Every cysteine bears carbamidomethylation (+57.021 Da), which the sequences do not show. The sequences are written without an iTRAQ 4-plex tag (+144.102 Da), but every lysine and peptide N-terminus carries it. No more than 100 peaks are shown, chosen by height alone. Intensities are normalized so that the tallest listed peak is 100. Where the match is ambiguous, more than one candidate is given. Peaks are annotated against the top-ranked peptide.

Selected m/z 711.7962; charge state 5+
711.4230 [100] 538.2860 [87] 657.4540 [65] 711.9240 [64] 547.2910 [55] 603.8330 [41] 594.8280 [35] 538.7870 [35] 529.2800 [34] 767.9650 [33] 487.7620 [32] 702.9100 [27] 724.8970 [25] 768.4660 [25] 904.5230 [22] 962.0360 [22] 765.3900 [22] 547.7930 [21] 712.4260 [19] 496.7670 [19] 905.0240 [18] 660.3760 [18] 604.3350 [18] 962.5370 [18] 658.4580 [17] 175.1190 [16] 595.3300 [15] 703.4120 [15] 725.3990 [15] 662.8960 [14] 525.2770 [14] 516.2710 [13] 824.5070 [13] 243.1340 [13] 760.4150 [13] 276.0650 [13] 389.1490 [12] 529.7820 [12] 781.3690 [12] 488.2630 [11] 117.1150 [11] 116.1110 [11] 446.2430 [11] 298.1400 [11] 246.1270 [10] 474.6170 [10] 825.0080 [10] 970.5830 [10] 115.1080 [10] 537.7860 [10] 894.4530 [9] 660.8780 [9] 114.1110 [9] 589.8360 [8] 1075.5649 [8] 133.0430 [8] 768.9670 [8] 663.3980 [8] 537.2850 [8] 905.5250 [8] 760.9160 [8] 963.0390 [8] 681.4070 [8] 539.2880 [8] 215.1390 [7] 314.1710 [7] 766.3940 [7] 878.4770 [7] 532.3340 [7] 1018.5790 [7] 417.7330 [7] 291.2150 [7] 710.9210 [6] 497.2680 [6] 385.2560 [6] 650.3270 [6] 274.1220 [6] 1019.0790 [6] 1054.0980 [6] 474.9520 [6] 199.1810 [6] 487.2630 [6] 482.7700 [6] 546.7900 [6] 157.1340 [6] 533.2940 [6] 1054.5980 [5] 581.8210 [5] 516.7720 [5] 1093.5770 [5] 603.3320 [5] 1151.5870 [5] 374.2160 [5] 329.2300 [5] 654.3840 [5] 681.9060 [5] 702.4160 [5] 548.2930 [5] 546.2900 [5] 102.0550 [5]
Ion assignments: 175.1190 y1 +R | 385.2560 y3 +PL | 657.4540 y4 +K | 329.2300 y4++ | 970.5830 y7 +PTD | 662.8960 y10++ +PTR | 474.6170 y11+++ +P | 767.9650 y12++ +L | 824.5070 y13++ +I | 904.5230 y14++ +C | 962.0360 y15++ +D | 1018.5790 y16++ +L | 1054.0980 y17++ +A | 532.3340 b2 +KD | 374.2160 b5++ +GSA | 417.7330 b6++ +S | 446.2430 b7++ +G | 496.7670 b8++ +T | 1093.5770 b9 +T | 547.2910 b9++ | 603.8330 b10++ +L | 660.3760 b11++ +L | 724.8970 b12++ +E | 760.4150 b13++ +A | 654.3840 y10-NH3++ | 702.4160 y11-H2O++ | 702.9100 y11-NH3++ | 487.7620 b8-H2O++ | 1075.5649 b9-H2O | 538.2860 b9-H2O++ | 594.8280 b10-H2O++ | 215.1390 TL internal | 243.1340 LE internal | 246.1270 CI-CO internal | 274.1220 CI internal | 276.0650 DC internal | 314.1710 LEA internal | 389.1490 LDC internal | 102.0550 immonium E | 133.0430 immonium C(cam) | 114.1110 reporter ion | 115.1080 reporter ion | 116.1110 reporter ion | 117.1150 reporter ion | 474.9520 y11+++ isotope | 488.2630 b8-H2O++ isotope | 497.2680 b8++ isotope | 538.7870 b9-H2O++ isotope | 539.2880 b9-H2O++ 2nd isotope | 547.7930 b9++ isotope | 548.2930 b9++ 2nd isotope | 595.3300 b10-H2O++ isotope | 604.3350 b10++ isotope | 658.4580 y4 isotope | 660.8780 b11++ isotope | 663.3980 y10++ isotope | 703.4120 y11-NH3++ isotope | 725.3990 b12++ isotope | 760.9160 b13++ isotope | 768.4660 y12++ isotope | 768.9670 y12++ 2nd isotope | 825.0080 y13++ isotope | 905.0240 y14++ isotope | 905.5250 y14++ 2nd isotope | 962.5370 y15++ isotope | 963.0390 y15++ 2nd isotope | 1019.0790 y16++ isotope | 1054.5980 y17++ isotope
Likeliest peptide: KDGSASGTTLLEALDCILPPTRPTDKPLR, probability 0.99
Modifications: only the fixed ones | Elemental formula: C146[13C]9H264N41[15N]3O48S | Calculated monoisotopic mass: 3553.9503 Da | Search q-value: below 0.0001 | Taxon: Mus musculus | Measured neutral mass: 3553.945 Da | Order not shown by the fragments: K1-D2, G3-A5, P20-R22, P23-D25, P27-L28

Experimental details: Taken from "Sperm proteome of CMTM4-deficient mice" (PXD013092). Sample organism: Mus musculus. Recorded for this sample: material: sperm; itraq mix: Cmtm4 knockout and wild type. The digestion used trypsin. Acquisition was done on Q Exactive.